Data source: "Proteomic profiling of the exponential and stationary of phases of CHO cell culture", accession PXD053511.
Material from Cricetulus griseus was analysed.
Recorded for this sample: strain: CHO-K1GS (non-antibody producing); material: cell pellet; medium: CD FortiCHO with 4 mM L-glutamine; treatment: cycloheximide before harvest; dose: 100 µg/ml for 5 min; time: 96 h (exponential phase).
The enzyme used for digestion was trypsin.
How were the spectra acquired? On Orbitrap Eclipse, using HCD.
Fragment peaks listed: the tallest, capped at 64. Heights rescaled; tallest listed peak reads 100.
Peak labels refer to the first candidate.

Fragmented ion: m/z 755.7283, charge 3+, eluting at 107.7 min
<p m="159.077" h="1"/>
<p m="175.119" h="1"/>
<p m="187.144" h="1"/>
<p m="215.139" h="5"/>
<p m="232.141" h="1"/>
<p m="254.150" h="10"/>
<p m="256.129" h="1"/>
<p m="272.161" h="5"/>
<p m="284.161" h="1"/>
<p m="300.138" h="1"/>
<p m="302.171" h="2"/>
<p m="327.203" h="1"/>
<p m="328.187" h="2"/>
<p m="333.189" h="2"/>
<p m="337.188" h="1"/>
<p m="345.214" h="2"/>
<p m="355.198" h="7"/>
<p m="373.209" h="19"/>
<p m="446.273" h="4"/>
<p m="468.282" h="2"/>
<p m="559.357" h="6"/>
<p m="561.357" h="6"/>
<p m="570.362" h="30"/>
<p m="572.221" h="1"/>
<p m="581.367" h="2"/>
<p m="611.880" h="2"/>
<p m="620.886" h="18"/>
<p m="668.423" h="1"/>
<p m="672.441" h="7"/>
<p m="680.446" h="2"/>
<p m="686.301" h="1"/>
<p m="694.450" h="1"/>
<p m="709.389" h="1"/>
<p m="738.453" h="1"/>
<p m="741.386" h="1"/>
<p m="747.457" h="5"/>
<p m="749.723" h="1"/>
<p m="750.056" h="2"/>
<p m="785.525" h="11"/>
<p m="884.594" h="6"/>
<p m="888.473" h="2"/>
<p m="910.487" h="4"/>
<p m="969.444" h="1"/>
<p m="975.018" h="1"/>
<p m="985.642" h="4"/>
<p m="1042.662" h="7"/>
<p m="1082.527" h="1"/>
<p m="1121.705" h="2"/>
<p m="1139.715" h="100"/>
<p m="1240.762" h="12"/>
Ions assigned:
y_1 175.12
b_3-H2O 300.14
y_6 680.45
y_13-H2O^2 709.39
p-H2O^3 749.72
p-NH3^3 750.06
y_17^2 910.49
Candidate peptides:
  MSVQPTVSLGGFEITPPVVLR plus a calcium ion in place of two protons (+37.947 Da), site not determined (0.40)
  another sequence or form (0.60)